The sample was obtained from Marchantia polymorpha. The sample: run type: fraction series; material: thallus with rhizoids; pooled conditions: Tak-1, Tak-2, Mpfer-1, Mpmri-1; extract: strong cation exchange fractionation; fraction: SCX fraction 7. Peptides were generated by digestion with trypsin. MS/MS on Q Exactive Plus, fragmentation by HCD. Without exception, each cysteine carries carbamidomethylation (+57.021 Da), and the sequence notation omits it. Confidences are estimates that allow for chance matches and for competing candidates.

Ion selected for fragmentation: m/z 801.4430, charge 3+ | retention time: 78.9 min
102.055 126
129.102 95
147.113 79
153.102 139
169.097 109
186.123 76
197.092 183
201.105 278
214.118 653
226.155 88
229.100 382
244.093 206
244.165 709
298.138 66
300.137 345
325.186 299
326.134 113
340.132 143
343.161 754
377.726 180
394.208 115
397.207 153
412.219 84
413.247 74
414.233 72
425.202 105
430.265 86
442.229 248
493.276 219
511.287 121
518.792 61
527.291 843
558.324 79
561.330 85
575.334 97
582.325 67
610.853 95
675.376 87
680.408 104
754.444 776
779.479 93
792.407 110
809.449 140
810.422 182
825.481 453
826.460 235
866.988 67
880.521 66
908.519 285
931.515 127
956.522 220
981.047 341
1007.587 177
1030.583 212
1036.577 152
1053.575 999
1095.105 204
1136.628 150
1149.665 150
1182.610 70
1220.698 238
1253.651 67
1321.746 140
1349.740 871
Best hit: VNEVVERPLLAEPMAPVQSVPK (prob. 0.99)
Mods: none | Formula: C107H180N28O32S | Theoretical neutral mass: 2401.3039 Da | Mass error: +1.4 ppm | Matched intensity: 83% | Bond coverage: 16 of 21 | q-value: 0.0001 | Observed mass: 2401.307 Da
Peak assignments: 102.055 (immonium E), 129.102 (y1-H2O), 147.113 (y1), 169.097 (internal AP), 186.123 (a2), 197.092 (b2-NH3), 201.105 (internal PM-CO), 214.118 (b2), 226.155 (y2-H2O), 229.100 (internal PM), 244.093 (internal NE), 244.165 (y2), 298.138 (internal AEP), 300.137 (internal PMA), 325.186 (internal PVQ), 326.134 (b3-NH3), 343.161 (b3), 377.726 (y7^2+), 412.219 (internal PVQS), 413.247 (y8^2+), 414.233 (a4), 425.202 (b4-NH3), 430.265 (y4), 442.229 (b4), 511.287 (internal PVQSV), 518.792 (b9^2+), 527.291 (y10^2+), 558.324 (y5), 575.334 (b10^2+), 610.853 (b11^2+), 675.376 (b12^2+), 754.444 (y7), 825.481 (y8), 866.988 (y16^2+), 931.515 (y17^2+), 956.522 (y9), 981.047 (y18^2+), 1030.583 (y19^2+), 1036.577 (b9), 1053.575 (y10), 1095.105 (y20^2+), 1149.665 (b10), 1182.610 (y11), 1220.698 (b11), 1253.651 (y12), 1321.746 (a12), 1349.740 (b12)